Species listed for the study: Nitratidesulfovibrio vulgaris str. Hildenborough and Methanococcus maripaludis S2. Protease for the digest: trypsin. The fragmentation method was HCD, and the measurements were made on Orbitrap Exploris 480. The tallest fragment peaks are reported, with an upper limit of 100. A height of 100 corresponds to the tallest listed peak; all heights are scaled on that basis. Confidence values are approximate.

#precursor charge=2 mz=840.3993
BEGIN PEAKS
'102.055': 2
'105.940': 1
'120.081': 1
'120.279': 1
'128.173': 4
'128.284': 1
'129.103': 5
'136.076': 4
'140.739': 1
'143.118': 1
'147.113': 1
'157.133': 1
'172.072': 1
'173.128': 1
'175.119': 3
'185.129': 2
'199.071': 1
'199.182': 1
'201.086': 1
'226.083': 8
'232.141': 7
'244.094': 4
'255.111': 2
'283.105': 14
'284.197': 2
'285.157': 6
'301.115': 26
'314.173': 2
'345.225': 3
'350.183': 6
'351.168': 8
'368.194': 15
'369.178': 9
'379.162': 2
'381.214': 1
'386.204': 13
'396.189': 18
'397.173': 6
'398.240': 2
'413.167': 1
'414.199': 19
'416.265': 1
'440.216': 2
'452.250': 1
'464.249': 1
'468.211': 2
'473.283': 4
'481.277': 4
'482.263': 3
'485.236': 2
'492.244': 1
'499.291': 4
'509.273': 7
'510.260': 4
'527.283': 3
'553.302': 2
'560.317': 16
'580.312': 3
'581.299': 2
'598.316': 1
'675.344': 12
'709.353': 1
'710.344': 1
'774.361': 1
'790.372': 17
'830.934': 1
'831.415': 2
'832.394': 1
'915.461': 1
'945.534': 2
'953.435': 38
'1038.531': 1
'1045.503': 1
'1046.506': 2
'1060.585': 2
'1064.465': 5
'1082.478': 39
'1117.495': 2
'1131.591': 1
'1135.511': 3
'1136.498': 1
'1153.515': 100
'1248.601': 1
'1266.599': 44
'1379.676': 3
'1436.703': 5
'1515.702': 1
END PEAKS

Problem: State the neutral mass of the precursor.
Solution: Neutral mass: 1678.784 Da; formula: (m/z − 1.00728) × 2.

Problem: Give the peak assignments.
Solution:
175.119 → y1 +R
232.141 → y2 +G
345.225 → y3 +I
416.265 → y4 +A
473.283 → y5 +G
560.317 → y6 +S
675.344 → y7 +D
790.372 → y8 +D
953.435 → y9 +Y
1082.478 → y10 +E
1153.515 → y11 +A
1266.599 → y12 +I
1379.676 → y13 +L
1436.703 → y14 +G
244.094 → b2 +EN
301.115 → b3 +G
414.199 → b4 +L
527.283 → b5 +I
598.316 → b6 +A
468.211 → y9-H2O²⁺
1064.465 → y10-H2O
1135.511 → y11-H2O
1136.498 → y11-NH3
226.083 → b2-H2O
283.105 → b3-H2O
396.189 → b4-H2O
397.173 → b4-NH3
509.273 → b5-H2O
510.260 → b5-NH3
580.312 → b6-H2O
581.299 → b6-NH3
709.353 → b7-H2O
710.344 → b7-NH3
102.055 → a1
386.204 → a4
499.291 → a5
157.133 → internal IA-CO
172.072 → internal NG
185.129 → internal IA
201.086 → internal AE
284.197 → internal GLI
285.157 → internal NGL
314.173 → internal IAE
398.240 → internal NGLI
136.076 → imm. Y

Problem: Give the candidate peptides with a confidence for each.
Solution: ENGLIAEYDDSGAIGR
Estimated probability: 0.99

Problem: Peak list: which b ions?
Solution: b2, b3, b4, b5 and b6.

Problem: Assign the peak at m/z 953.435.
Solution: The signal at m/z 953.435 corresponds to y9, namely the last 9 residues (YDDSGAIGR), charge 1+.

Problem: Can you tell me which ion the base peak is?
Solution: The peak at m/z 1153.515 belongs to y11, i.e. the last 11 residues (AEYDDSGAIGR), charge 1+.

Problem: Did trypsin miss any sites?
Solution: Missed sites: 0.